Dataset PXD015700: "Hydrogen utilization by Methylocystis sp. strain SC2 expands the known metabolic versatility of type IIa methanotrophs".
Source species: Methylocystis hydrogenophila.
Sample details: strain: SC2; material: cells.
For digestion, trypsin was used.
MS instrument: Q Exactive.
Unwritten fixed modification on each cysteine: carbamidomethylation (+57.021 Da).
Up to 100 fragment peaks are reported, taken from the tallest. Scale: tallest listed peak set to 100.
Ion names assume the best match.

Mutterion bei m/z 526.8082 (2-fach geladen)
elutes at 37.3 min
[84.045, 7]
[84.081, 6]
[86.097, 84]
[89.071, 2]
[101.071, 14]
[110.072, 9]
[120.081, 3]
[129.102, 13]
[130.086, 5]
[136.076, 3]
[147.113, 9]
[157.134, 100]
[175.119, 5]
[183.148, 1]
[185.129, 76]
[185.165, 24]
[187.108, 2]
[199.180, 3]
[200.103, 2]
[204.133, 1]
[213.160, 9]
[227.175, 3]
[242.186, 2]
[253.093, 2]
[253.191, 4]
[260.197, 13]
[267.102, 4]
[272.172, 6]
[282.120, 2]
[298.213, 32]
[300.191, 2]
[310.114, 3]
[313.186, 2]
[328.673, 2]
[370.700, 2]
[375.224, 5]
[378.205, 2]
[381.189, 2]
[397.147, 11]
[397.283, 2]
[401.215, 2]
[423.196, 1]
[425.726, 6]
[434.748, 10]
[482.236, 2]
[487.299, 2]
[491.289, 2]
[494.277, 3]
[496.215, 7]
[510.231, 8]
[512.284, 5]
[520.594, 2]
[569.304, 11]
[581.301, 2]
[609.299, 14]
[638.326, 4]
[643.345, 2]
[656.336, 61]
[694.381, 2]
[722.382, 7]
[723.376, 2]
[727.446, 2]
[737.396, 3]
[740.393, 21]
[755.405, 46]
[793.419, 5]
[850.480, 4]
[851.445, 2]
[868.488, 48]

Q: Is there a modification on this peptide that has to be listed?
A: Modifications to report: none.

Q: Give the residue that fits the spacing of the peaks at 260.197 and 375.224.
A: The gap comes to 115.027. The residue that fits is aspartate (D), residue mass 115.027.

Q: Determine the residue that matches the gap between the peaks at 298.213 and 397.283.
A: Between the peaks lies a gap of 99.070, matching valine (V), for which the residue mass is 99.068.

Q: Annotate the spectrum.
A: y1+ +K at 147.11; y2+ +L at 260.20; y3+ +D at 375.22; y4+ +H at 512.28; y5+ +G at 569.30; y6+ +S at 656.34; y6++ at 328.67; y7+ +V at 755.41; y7++ at 378.21; y8+ +L at 868.49; y8++ at 434.75; y9++ +I at 491.29; b2+ +AI at 185.13; b3+ +L at 298.21; b4+ +V at 397.28; b8+ at 793.42; y1-H2O+ at 129.10; y1-NH3+ at 130.09; y2-H2O+ at 242.19; y4-H2O+ at 494.28; y6-H2O+ at 638.33; y7-H2O+ at 737.40; y8-H2O+ at 850.48; a2+ at 157.13; internal LV-CO at 185.17; internal VS at 187.11; internal IL-CO at 199.18; internal LV at 213.16; internal IL at 227.18; internal HD at 253.09; internal SGH at 282.12; internal LVS at 300.19; internal GHD at 310.11; internal VSGH at 381.19; internal SGHD at 397.15; internal GHDL at 423.20; imm(K-NH3) at 84.08; imm(L/I) at 86.10; imm(H) at 110.07

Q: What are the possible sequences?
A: AILVSGHDLK (confidence 0.99)